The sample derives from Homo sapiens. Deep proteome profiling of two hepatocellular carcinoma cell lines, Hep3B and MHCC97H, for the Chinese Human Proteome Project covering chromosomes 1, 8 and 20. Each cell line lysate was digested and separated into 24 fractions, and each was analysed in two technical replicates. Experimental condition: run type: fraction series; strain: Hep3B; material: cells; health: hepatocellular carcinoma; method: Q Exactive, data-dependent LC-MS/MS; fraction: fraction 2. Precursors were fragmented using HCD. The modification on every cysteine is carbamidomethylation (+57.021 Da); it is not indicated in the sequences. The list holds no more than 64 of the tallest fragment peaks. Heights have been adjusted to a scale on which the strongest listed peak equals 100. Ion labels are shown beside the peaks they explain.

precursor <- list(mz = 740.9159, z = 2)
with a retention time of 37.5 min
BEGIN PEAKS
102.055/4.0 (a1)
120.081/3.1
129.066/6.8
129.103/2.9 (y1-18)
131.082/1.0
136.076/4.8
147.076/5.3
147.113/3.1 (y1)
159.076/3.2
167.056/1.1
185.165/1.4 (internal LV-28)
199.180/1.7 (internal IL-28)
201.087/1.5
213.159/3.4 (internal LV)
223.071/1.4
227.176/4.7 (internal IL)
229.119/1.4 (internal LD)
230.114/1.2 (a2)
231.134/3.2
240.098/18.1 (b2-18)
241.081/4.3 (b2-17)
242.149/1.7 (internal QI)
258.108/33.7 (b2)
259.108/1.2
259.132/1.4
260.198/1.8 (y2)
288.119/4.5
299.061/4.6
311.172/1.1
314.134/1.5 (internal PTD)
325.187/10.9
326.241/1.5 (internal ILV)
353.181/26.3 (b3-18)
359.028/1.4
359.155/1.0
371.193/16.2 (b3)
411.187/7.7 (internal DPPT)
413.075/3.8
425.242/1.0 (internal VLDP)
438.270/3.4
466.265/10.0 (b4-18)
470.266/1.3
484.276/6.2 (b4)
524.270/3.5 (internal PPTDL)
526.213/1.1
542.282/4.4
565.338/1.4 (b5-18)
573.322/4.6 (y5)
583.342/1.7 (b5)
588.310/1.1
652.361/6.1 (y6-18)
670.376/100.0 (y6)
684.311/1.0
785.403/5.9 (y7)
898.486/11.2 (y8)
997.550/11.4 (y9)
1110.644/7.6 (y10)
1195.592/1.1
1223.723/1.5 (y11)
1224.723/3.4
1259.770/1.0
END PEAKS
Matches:
1) EQILVLDPPTDLK, probability 99%
PTMs: none; Error: -0.8 ppm; Intensity explained: 80%; Bonds covered: 9 of 12; Measured neutral mass: 1479.817 Da; Order taken from the database: E1-Q2, P9-D11